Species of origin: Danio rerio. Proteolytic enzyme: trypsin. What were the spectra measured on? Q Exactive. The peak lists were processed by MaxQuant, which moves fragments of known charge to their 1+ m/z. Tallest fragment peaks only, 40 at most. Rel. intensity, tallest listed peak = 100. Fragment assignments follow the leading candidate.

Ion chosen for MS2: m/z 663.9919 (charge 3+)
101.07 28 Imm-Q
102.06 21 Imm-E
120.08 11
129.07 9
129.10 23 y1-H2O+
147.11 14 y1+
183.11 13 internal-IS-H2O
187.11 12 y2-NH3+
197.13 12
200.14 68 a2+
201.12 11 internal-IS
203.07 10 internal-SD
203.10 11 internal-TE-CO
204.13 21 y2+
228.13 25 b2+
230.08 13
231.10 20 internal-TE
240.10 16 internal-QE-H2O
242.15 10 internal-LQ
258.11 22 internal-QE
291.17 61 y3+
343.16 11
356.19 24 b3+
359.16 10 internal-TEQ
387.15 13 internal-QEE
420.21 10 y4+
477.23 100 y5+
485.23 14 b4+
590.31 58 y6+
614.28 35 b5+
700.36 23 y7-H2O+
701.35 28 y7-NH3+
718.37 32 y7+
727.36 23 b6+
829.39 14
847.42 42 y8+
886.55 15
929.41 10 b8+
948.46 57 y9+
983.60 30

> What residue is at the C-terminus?
Lysine [K].

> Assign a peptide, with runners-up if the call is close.
NLQEEISDLTEQLGESGK
Match confidence: 99%

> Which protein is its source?
Slow myosin heavy chain 2 (smyhc2, B6IDE1), residues 1507 to 1524.

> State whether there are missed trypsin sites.
No site was missed.